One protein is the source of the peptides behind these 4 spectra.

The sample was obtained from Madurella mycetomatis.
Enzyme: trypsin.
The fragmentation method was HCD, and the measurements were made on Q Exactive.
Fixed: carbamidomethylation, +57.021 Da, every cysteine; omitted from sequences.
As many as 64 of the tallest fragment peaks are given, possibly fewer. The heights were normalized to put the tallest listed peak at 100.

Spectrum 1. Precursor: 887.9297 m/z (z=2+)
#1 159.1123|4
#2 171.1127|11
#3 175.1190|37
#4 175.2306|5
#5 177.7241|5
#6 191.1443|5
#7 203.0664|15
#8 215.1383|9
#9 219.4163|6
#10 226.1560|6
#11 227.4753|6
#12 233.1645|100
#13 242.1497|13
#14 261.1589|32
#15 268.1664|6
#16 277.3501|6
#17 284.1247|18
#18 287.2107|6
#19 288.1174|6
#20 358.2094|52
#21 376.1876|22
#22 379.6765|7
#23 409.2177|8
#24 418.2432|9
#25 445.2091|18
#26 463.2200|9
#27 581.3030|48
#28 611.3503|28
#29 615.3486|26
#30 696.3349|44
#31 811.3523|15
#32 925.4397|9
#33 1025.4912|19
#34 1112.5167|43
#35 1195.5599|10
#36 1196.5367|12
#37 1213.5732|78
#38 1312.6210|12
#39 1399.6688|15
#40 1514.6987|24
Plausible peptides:
1. FIDSVTSTLDDYKDR (confidence 99%)
Identified fragments:
#1 159.1123|4 [?]
#2 171.1127|11 [?]
#3 175.1190|37 [y1]
#4 175.2306|5 [?]
#5 177.7241|5 [?]
#6 191.1443|5 [?]
#7 203.0664|15 [int DS]
#8 215.1383|9 [int TL]
#9 219.4163|6 [?]
#10 226.1560|6 [?]
#11 227.4753|6 [?]
#12 233.1645|100 [a2]
#13 242.1497|13 [?]
#14 261.1589|32 [b2]
#15 268.1664|6 [?]
#16 277.3501|6 [?]
#17 284.1247|18 [?]
#18 287.2107|6 [?]
#19 288.1174|6 [?]
#20 358.2094|52 [?]
#21 376.1876|22 [b3]
#22 379.6765|7 [?]
#23 409.2177|8 [?]
#24 418.2432|9 [y3]
#25 445.2091|18 [b4-H2O]
#26 463.2200|9 [b4]
#27 581.3030|48 [y4]
#28 611.3503|28 [?]
#29 615.3486|26 [?]
#30 696.3349|44 [y5]
#31 811.3523|15 [y6]
#32 925.4397|9 [?]
#33 1025.4912|19 [y8]
#34 1112.5167|43 [y9]
#35 1195.5599|10 [y10-H2O]
#36 1196.5367|12 [y10-NH3]
#37 1213.5732|78 [y10]
#38 1312.6210|12 [y11]
#39 1399.6688|15 [y12]
#40 1514.6987|24 [y13]

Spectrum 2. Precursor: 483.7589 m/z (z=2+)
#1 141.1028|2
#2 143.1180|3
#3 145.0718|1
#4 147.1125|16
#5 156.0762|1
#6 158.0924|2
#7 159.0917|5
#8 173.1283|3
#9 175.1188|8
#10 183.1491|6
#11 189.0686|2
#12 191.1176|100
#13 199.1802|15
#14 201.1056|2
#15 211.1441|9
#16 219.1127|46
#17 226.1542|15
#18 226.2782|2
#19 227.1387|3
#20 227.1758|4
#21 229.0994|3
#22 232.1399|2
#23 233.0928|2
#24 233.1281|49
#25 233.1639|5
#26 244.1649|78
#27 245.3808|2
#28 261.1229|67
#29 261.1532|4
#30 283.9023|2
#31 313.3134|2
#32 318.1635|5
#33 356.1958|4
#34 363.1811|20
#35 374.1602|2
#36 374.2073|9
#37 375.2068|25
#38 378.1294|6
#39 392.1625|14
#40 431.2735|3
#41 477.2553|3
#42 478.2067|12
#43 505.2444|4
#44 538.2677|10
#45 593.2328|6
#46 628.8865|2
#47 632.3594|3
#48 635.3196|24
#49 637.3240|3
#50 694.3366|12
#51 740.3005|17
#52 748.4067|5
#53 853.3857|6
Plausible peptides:
1. AFLPYMPK (confidence 99%)
Identified fragments:
#1 141.1028|2 [?]
#2 143.1180|3 [?]
#3 145.0718|1 [?]
#4 147.1125|16 [y1]
#5 156.0762|1 [?]
#6 158.0924|2 [?]
#7 159.0917|5 [?]
#8 173.1283|3 [?]
#9 175.1188|8 [?]
#10 183.1491|6 [int LP-CO]
#11 189.0686|2 [?]
#12 191.1176|100 [a2]
#13 199.1802|15 [?]
#14 201.1056|2 [int MP-CO]
#15 211.1441|9 [int LP]
#16 219.1127|46 [b2]
#17 226.1542|15 [y2-H2O]
#18 226.2782|2 [?]
#19 227.1387|3 [y2-NH3]
#20 227.1758|4 [?]
#21 229.0994|3 [int MP]
#22 232.1399|2 [?]
#23 233.0928|2 [?]
#24 233.1281|49 [?]
#25 233.1639|5 [?]
#26 244.1649|78 [y2]
#27 245.3808|2 [?]
#28 261.1229|67 [y4-NH3++]
#29 261.1532|4 [?]
#30 283.9023|2 [?]
#31 313.3134|2 [?]
#32 318.1635|5 [y5++]
#33 356.1958|4 [?]
#34 363.1811|20 [?]
#35 374.1602|2 [?]
#36 374.2073|9 [int LPY]
#37 375.2068|25 [y3]
#38 378.1294|6 [?]
#39 392.1625|14 [int PYM]
#40 431.2735|3 [?]
#41 477.2553|3 [?]
#42 478.2067|12 [?]
#43 505.2444|4 [int LPYM]
#44 538.2677|10 [y4]
#45 593.2328|6 [?]
#46 628.8865|2 [?]
#47 632.3594|3 [?]
#48 635.3196|24 [y5]
#49 637.3240|3 [?]
#50 694.3366|12 [?]
#51 740.3005|17 [?]
#52 748.4067|5 [y6]
#53 853.3857|6 [?]

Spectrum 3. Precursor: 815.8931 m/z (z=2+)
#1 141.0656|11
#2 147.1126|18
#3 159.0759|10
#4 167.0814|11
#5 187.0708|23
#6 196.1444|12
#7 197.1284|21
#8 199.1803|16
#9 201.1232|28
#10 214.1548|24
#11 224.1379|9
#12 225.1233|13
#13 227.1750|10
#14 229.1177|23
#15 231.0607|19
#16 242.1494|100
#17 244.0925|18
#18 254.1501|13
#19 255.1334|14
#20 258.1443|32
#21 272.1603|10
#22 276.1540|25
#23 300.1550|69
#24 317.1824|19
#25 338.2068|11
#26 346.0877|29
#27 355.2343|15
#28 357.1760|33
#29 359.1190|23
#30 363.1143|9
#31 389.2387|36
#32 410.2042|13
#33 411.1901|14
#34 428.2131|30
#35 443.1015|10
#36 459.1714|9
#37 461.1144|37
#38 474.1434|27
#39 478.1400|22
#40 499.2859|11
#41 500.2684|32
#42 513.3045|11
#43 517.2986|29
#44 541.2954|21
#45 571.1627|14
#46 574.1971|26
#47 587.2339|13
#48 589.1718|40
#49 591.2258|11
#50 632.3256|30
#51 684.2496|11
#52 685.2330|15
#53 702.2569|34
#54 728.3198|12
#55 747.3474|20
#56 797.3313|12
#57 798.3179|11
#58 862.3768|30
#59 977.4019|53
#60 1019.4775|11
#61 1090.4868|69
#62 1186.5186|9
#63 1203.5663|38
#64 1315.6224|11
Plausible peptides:
1. ADIQLLDDDDQIEK (confidence 99%)
Identified fragments:
#1 141.0656|11 [?]
#2 147.1126|18 [y1]
#3 159.0759|10 [a2]
#4 167.0814|11 [?]
#5 187.0708|23 [b2]
#6 196.1444|12 [?]
#7 197.1284|21 [?]
#8 199.1803|16 [int LL-CO]
#9 201.1232|28 [int DI-CO]
#10 214.1548|24 [int IQ-CO]
#11 224.1379|9 [?]
#12 225.1233|13 [?]
#13 227.1750|10 [int LL]
#14 229.1177|23 [int DI]
#15 231.0607|19 [int DD]
#16 242.1494|100 [int IQ]
#17 244.0925|18 [int DQ]
#18 254.1501|13 [?]
#19 255.1334|14 [?]
#20 258.1443|32 [y2-H2O]
#21 272.1603|10 [a3]
#22 276.1540|25 [y2]
#23 300.1550|69 [b3]
#24 317.1824|19 [?]
#25 338.2068|11 [?]
#26 346.0877|29 [int DDD]
#27 355.2343|15 [int IQL]
#28 357.1760|33 [int DIQ]
#29 359.1190|23 [int DDQ]
#30 363.1143|9 [?]
#31 389.2387|36 [y3]
#32 410.2042|13 [b4-H2O]
#33 411.1901|14 [b4-NH3]
#34 428.2131|30 [b4]
#35 443.1015|10 [?]
#36 459.1714|9 [int LDDD]
#37 461.1144|37 [int DDDD]
#38 474.1434|27 [int DDDQ]
#39 478.1400|22 [?]
#40 499.2859|11 [y4-H2O]
#41 500.2684|32 [y4-NH3]
#42 513.3045|11 [a5]
#43 517.2986|29 [y4]
#44 541.2954|21 [b5]
#45 571.1627|14 [?]
#46 574.1971|26 [?]
#47 587.2339|13 [?]
#48 589.1718|40 [?]
#49 591.2258|11 [?]
#50 632.3256|30 [y5]
#51 684.2496|11 [?]
#52 685.2330|15 [?]
#53 702.2569|34 [?]
#54 728.3198|12 [?]
#55 747.3474|20 [y6]
#56 797.3313|12 [?]
#57 798.3179|11 [?]
#58 862.3768|30 [y7]
#59 977.4019|53 [y8]
#60 1019.4775|11 [?]
#61 1090.4868|69 [y9]
#62 1186.5186|9 [?]
#63 1203.5663|38 [y10]
#64 1315.6224|11 [?]

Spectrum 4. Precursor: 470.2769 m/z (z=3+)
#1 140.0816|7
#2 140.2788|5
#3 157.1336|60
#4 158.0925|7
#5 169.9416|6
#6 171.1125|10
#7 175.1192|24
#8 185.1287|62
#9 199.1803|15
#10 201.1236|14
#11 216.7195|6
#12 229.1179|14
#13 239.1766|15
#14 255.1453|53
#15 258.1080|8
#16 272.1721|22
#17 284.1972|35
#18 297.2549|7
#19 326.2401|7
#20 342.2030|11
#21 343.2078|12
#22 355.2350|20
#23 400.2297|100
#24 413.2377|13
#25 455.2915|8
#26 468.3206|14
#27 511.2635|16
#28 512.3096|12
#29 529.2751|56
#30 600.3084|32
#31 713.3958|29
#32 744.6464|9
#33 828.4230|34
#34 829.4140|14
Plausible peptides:
1. ALVALIDLAEGAPR (confidence 99%)
Identified fragments:
#1 140.0816|7 [?]
#2 140.2788|5 [?]
#3 157.1336|60 [a2]
#4 158.0925|7 [y1-NH3]
#5 169.9416|6 [?]
#6 171.1125|10 [int VA]
#7 175.1192|24 [y1]
#8 185.1287|62 [b2]
#9 199.1803|15 [?]
#10 201.1236|14 [int ID-CO]
#11 216.7195|6 [?]
#12 229.1179|14 [int ID]
#13 239.1766|15 [?]
#14 255.1453|53 [y2-NH3]
#15 258.1080|8 [int AEG]
#16 272.1721|22 [y2]
#17 284.1972|35 [b3]
#18 297.2549|7 [?]
#19 326.2401|7 [?]
#20 342.2030|11 [int LID]
#21 343.2078|12 [y3]
#22 355.2350|20 [b4]
#23 400.2297|100 [y4]
#24 413.2377|13 [int ALID]
#25 455.2915|8 [?]
#26 468.3206|14 [b5]
#27 511.2635|16 [y5-H2O]
#28 512.3096|12 [?]
#29 529.2751|56 [y5]
#30 600.3084|32 [y6]
#31 713.3958|29 [y7]
#32 744.6464|9 [?]
#33 828.4230|34 [y8]
#34 829.4140|14 [?]

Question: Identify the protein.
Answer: Importin subunit beta-3 (MMYC01_207965, A0A175VUR9).

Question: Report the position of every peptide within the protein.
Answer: ALVALIDLAEGAPR (243-256), AFLPYMPK (618-625), ADIQLLDDDDQIEK (638-651), FIDSVTSTLDDYKDR (797-811).

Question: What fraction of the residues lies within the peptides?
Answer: Covered: 51 of 1097 residues = 5%.